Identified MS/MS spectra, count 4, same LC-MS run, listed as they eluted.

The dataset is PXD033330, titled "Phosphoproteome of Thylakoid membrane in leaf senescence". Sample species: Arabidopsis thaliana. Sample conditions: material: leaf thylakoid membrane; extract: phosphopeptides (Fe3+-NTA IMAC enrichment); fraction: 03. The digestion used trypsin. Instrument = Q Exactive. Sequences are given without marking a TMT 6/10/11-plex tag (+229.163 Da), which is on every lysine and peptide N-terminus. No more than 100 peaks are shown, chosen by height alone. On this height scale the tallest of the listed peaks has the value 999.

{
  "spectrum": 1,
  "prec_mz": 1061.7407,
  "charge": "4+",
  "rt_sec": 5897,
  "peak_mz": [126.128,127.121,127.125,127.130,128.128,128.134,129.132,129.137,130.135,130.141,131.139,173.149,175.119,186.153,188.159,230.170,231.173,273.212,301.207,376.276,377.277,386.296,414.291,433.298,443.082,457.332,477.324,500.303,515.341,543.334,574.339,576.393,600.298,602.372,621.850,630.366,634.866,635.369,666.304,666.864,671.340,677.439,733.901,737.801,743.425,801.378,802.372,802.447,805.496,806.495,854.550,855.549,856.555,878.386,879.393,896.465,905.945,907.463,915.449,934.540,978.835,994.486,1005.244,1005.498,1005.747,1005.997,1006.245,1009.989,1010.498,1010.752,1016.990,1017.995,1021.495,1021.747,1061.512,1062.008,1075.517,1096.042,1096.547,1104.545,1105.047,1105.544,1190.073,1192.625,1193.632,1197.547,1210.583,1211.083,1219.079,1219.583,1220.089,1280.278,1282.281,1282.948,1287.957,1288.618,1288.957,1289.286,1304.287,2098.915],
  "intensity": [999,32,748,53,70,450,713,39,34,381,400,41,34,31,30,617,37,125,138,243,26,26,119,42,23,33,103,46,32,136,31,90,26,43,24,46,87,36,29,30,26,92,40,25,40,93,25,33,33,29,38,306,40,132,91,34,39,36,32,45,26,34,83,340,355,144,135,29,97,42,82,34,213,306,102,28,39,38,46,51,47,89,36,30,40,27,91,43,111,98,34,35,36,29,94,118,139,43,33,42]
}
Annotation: y(1) +K = 376.276; y(2) +T = 477.324; y(3) +V = 576.393; y(4) +T = 677.439; y(5) +Q = 805.496; y(6) +E = 934.540; y(8) +EE = 1192.625; y(13)^2 = 896.465; y(17)^2 = 1104.545; y(20)^2 +GGD = 1219.079; b(1) +A = 301.207; b(2) +L = 414.291; b(3) +E = 543.334; b(4) +S = 630.366; a(1) = 273.212; a(2) = 386.296; a(3) = 515.341; a(4) = 602.372; cleaved tag = 230.170; tag reporter = 126.128; tag reporter = 127.121; tag reporter = 127.125; tag reporter = 127.130; tag reporter = 128.128; tag reporter = 128.134; tag reporter = 129.132; tag reporter = 129.137; tag reporter = 130.135; tag reporter = 130.141; tag reporter = 131.139; cleaved tag+i = 231.173; y(1)+i = 377.277; y(5)+i = 806.495; y(17)^2+i = 1105.047; y(17)^2+2i = 1105.544; y(8)+i = 1193.632; y(20)^2+i = 1219.583; y(20)^2+2i = 1220.089
Suggested sequence: ALESM[+15.9949]M[+15.9949]KDES[+79.9663]DGGDGETESQRLDEEEQTVTK
Probability correct: 85%
Not ruled out: ALES[+79.9663]M[+15.9949]M[+15.9949]KDESDGGDGETESQRLDEEEQTVTK (5%)
The peaks do not settle the modification site.
PTMs: oxidation on M5, oxidation on M6 and phosphorylation on S10

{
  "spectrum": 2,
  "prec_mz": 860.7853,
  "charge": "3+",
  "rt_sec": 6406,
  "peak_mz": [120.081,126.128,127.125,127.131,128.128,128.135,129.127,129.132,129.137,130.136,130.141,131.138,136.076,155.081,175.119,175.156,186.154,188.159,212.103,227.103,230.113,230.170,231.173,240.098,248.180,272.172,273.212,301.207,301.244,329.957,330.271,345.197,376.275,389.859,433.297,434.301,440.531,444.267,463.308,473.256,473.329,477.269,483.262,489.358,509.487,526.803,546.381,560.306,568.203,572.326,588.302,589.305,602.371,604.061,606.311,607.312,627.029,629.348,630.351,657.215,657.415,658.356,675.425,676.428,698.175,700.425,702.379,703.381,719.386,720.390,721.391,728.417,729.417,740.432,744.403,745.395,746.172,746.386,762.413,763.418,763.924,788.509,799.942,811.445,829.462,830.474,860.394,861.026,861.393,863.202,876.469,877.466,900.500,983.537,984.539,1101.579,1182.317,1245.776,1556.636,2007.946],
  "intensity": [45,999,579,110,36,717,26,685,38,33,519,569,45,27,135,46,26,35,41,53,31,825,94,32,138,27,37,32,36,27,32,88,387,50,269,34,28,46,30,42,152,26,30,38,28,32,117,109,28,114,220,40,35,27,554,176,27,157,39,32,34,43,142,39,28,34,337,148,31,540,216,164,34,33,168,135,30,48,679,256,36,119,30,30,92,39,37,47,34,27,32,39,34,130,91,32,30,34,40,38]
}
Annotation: y(1) +K = 376.275; y(2) +G = 433.297; y(3) +L = 546.381; y(4) +E = 675.425; y(5) +I = 788.509; b(1) +D = 345.197; b(2) +Q = 473.256; b(3) +V = 572.326; b(4) +G = 629.348; b(5) +V = 728.417; b(6) +T = 829.462; b(7) +A = 900.500; y(4)-18 = 657.415; b(6)-18 = 811.445; b(8)-98 = 983.537; a(5) = 700.425; cleaved tag = 230.170; tag reporter = 126.128; tag reporter = 127.125; tag reporter = 127.131; tag reporter = 128.128; tag reporter = 128.135; tag reporter = 129.127; tag reporter = 129.132; tag reporter = 129.137; tag reporter = 130.136; tag reporter = 130.141; tag reporter = 131.138; cleaved tag+i = 231.173; y(2)+i = 434.301; b(4)+i = 630.351; y(4)+i = 676.428; b(5)+i = 729.417; b(8)-98+i = 984.539
Suggested sequence: DQVGVTAT[+79.9663]PETQQQIELGK
Probability correct: 95%
Not ruled out: DQVGVTATPET[+79.9663]QQQIELGK (5%)
The peaks do not settle the modification site.
PTMs: phosphorylation on T8

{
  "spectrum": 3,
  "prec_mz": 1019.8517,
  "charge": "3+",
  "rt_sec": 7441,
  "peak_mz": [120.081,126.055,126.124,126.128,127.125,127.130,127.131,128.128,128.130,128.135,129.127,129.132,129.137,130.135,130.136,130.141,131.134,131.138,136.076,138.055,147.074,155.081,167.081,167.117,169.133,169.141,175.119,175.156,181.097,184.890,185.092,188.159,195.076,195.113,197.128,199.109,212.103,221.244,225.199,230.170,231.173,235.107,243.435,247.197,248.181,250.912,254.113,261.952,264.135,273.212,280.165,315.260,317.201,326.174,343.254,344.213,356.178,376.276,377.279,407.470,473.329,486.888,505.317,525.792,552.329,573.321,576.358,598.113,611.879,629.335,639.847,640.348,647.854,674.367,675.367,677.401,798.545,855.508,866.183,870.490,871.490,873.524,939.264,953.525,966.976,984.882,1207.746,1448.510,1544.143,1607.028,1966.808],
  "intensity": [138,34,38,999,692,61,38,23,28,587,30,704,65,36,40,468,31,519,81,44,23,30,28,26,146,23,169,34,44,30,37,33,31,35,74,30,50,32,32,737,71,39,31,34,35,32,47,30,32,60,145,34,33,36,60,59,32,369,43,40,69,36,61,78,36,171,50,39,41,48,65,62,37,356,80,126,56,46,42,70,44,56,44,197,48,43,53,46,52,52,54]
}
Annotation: y(1) +K = 376.276; y(2) +E = 505.317; y(3) +A = 576.358; y(4) +T = 677.401; y(6) +PV = 873.524; b(1) +N = 344.213; b(3) +QT = 573.321; b(4) +T = 674.367; b(6) +PV = 870.490; y(3)-17^2 = 280.165; y(6)-18 = 855.508; b(7)-98 = 953.525; internal-PVE = 326.174; imm. F = 120.081; cleaved tag = 230.170; tag reporter = 126.124; tag reporter = 126.128; tag reporter = 127.125; tag reporter = 127.130; tag reporter = 127.131; tag reporter = 128.128; tag reporter = 128.130; tag reporter = 128.135; tag reporter = 129.127; tag reporter = 129.132; tag reporter = 129.137; tag reporter = 130.135; tag reporter = 130.136; tag reporter = 130.141; tag reporter = 131.134; tag reporter = 131.138; cleaved tag+i = 231.173; y(1)+i = 377.279; b(4)+i = 675.367; b(6)+i = 871.490
Suggested sequence: NQTTPVT[+79.9663]PVEAAFSTETTPVTAEK
Probability correct: 90%
Not ruled out: none
PTMs: phosphorylation on T7

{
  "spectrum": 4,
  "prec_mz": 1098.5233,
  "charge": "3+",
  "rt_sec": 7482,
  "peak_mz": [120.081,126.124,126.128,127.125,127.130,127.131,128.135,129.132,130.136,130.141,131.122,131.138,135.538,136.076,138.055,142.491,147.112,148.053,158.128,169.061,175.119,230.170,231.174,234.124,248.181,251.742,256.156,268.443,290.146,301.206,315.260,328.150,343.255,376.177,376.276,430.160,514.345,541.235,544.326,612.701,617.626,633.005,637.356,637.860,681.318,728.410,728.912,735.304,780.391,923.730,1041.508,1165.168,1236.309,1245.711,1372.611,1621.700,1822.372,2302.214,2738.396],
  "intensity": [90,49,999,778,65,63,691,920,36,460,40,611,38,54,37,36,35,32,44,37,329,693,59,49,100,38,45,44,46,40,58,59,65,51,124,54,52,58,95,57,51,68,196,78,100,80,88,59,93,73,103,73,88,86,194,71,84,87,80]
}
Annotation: y(1) +R = 175.119; y(2) +D = 290.146; y(5) +VYE = 681.318; y(6) +V = 780.391; y(8) +NF = 1041.508; y(11) +SED = 1372.611; b(1) +I = 343.255; b(5)^2 = 544.326; b(7)^2 +GE = 637.356; y(12)-18^2 = 735.304; b(9)-98^2 = 728.410; a(1) = 315.260; imm. F = 120.081; imm. Y = 136.076; cleaved tag = 230.170; tag reporter = 126.124; tag reporter = 126.128; tag reporter = 127.125; tag reporter = 127.130; tag reporter = 127.131; tag reporter = 128.135; tag reporter = 129.132; tag reporter = 130.136; tag reporter = 130.141; tag reporter = 131.138; cleaved tag+i = 231.174; b(7)^2+i = 637.860; b(9)-98^2+i = 728.912
Suggested sequence: IEKEEGELS[+79.9663]PVGDSEDNFVVYEDR
Probability correct: 90%
Not ruled out: none
PTMs: phosphorylation on S9